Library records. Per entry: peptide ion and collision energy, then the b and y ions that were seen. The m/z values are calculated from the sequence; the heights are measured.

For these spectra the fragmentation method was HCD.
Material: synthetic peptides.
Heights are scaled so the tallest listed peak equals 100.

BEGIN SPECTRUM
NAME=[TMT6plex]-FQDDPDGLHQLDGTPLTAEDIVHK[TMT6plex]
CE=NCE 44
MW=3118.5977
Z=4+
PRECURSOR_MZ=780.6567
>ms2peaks
257.171;32 y2++,
306.705;3 y3++,
376.276;90 y1,
377.239;15 b1,
505.297;12 b2,
513.335;75 y2,
612.403;24 y3,
620.324;34 b3,
627.801;10 b9++,
691.831;11 b10++,
725.487;7 y4,
735.351;100 b4,
748.373;5 b11++,
805.886;7 b12++,
832.404;3 b5,
834.397;4 b13++,
840.514;6 y5,
884.921;2 b14++,
933.447;2 b15++,
947.431;28 b6,
969.557;4 y6,
1004.452;35 b7,
1040.594;3 y7,
1117.536;33 b8,
1141.641;3 y8,
1254.595;4 b9,
1351.778;2 y10
END SPECTRUM

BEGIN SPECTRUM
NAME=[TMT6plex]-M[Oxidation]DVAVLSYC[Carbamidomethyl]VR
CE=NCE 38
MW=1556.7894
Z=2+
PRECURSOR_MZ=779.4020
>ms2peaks
175.119;100 y1,
274.187;16 y2,
377.206;9 b1,
434.218;10 y3,
492.233;18 b2,
591.301;8 b3,
597.281;13 y4,
662.338;26 b4,
684.313;23 y5,
761.406;20 b5,
797.397;31 y6,
874.491;6 b6,
896.466;26 y7,
967.503;42 y8,
1066.571;75 y9,
1181.598;36 y10
END SPECTRUM

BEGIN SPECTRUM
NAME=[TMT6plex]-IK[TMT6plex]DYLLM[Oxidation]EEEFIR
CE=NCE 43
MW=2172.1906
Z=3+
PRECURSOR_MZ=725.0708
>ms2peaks
175.119;28 y1,
288.203;3 y2,
343.254;10 b1,
350.760;3 b2++,
408.273;100 b3++,
435.271;13 y3,
489.805;29 b4++,
546.347;28 b5++,
564.314;11 y4,
602.889;17 b6++,
676.407;2 b7++,
693.357;8 y5,
700.512;1 b2,
740.928;2 b8++,
815.539;4 b3,
822.399;5 y6,
1091.687;2 b5
END SPECTRUM

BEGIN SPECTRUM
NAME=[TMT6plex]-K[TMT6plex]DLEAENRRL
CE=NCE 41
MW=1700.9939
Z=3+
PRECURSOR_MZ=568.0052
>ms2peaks
279.677;15 y4++,
288.203;20 y2,
294.218;10 b1++,
351.731;100 b2++,
379.717;17 y6++,
408.273;12 b3++,
444.238;27 y7++,
444.304;6 y3,
472.794;34 b4++,
500.780;35 y8++,
508.313;13 b5++,
572.834;24 b6++,
587.428;7 b1,
629.856;16 b7++,
687.390;25 y5,
702.455;25 b2,
944.582;8 b4,
1000.553;9 y8
END SPECTRUM

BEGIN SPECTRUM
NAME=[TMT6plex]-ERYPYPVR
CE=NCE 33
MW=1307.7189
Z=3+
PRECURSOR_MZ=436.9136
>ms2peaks
175.119;77 y1,
186.124;6 y3++,
258.161;80 b2++,
274.187;4 y2,
316.182;12 y5++,
339.692;25 b3++,
359.213;10 b1,
371.240;100 y3,
388.219;8 b4++,
397.713;2 y6++,
469.750;85 b5++,
475.764;13 y7++,
515.314;4 b2,
518.277;47 b6++,
534.303;24 y4,
567.811;39 b7++,
631.356;58 y5,
794.420;14 y6,
938.493;4 b5
END SPECTRUM

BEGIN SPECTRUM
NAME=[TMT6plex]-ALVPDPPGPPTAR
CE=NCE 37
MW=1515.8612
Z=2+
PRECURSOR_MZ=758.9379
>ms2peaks
175.119;3 y1,
301.207;16 b1,
396.722;1 y8++,
414.291;32 b2,
513.360;28 b3,
541.309;2 y5,
598.331;4 y6,
695.383;2 y7,
725.440;34 b5,
792.436;100 y8,
1004.516;2 y10
END SPECTRUM

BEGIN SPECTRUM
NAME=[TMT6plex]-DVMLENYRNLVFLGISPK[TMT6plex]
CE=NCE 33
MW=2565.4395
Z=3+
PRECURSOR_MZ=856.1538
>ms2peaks
345.197;25 b1,
376.276;44 y1,
444.266;19 b2,
473.328;100 y2,
560.361;51 y3,
575.306;17 b3,
625.824;13 b8++,
673.445;11 y4,
682.845;12 b9++,
730.466;53 y5,
739.387;20 b10++,
788.921;32 b11++,
817.433;19 b5,
843.550;18 y6,
862.456;52 b12++,
875.514;40 y13++,
918.998;44 b13++,
947.508;50 b14++,
990.619;22 y7,
996.578;14 y15++,
1004.050;34 b15++,
1047.566;32 b16++,
1062.098;18 y16++,
1111.632;19 y17++
END SPECTRUM